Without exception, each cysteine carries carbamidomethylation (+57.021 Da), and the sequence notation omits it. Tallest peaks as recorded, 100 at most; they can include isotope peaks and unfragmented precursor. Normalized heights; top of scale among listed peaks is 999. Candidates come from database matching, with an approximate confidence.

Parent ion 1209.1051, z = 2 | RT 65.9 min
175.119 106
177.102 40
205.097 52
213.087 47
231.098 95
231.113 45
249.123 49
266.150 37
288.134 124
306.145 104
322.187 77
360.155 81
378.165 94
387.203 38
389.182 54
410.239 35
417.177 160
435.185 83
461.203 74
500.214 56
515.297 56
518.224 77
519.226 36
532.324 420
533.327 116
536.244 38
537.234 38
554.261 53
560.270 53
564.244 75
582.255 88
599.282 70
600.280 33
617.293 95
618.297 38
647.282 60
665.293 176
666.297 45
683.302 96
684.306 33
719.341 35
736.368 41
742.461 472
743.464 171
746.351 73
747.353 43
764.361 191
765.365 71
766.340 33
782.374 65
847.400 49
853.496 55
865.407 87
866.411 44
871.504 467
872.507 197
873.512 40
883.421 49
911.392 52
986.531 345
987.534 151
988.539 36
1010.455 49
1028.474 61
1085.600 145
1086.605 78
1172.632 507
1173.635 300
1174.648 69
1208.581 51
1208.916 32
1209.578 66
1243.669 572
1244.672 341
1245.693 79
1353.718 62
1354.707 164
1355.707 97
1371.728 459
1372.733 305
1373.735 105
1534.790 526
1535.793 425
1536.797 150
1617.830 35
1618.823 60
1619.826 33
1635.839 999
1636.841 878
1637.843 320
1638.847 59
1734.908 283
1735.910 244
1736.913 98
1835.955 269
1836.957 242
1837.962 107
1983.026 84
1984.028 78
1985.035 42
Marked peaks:
175.119 y1 +R
322.187 y2 +F
532.324 y4 +PL
742.461 y6 +PL
871.504 y7 +E
986.531 y8 +D
1085.600 y9 +V
1172.632 y10 +S
1243.669 y11 +A
1371.728 y12 +Q
1534.790 y13 +Y
1635.839 y14 +T
1734.908 y15 +V
1835.955 y16 +T
1983.026 y17 +F
205.097 b2 +GF
306.145 b3 +T
435.185 b4 +E
582.255 b5 +F
683.302 b6 +T
782.374 b7 +V
883.421 b8 +T
515.297 y4-NH3
853.496 y7-H2O
1353.718 y12-H2O
1354.707 y12-NH3
1617.830 y14-H2O
1618.823 y14-NH3
288.134 b3-H2O
417.177 b4-H2O
564.244 b5-H2O
665.293 b6-H2O
764.361 b7-H2O
865.407 b8-H2O
1028.474 b9-H2O
177.102 a2
554.261 a5
213.087 internal-TE-H2O
231.098 internal-TE
231.113 internal-FT-H2O
249.123 internal-FT
360.155 internal-FTE-H2O
378.165 internal-FTE
533.327 y4 13C
666.297 b6-H2O 13C
684.306 b6 13C
743.464 y6 13C
765.365 b7-H2O 13C
866.411 b8-H2O 13C
872.507 y7 13C
873.512 y7 13C2
987.534 y8 13C
988.539 y8 13C2
1086.605 y9 13C
1173.635 y10 13C
1174.648 y10 13C2
1244.672 y11 13C
1355.707 y12-NH3 13C
1372.733 y12 13C
1373.735 y12 13C2
1535.793 y13 13C
1536.797 y13 13C2
1619.826 y14-NH3 13C
1636.841 y14 13C
1637.843 y14 13C2
1638.847 y14 13C3
1735.910 y15 13C
1736.913 y15 13C2
1836.957 y16 13C
1837.962 y16 13C2
1984.028 y17 13C
1985.035 y17 13C2
Proposed peptide: GFTEFTVTYQASVDEPLPLFR (confidence 99%)
Modifications: none
Molecular formula: C113H165N25O34
Calculated monoisotopic mass: 2416.1951 Da
Precursor error: +0.2 ppm
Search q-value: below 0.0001
Observed mass: 2416.196 Da

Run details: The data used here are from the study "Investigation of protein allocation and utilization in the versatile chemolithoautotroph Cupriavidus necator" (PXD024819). Species of origin: Cupriavidus necator H16. The sample: strain: H16 (DSM 428); genome: GCA_000009285.2; material: whole cells; setting: chemostat steady state; medium: minimal medium, ammonium limitation (fructose carbon source); dilution rate: 0.20 per hour. Proteins were proteolysed with trypsin. MS instrument: Q Exactive HF | fragmentation: HCD.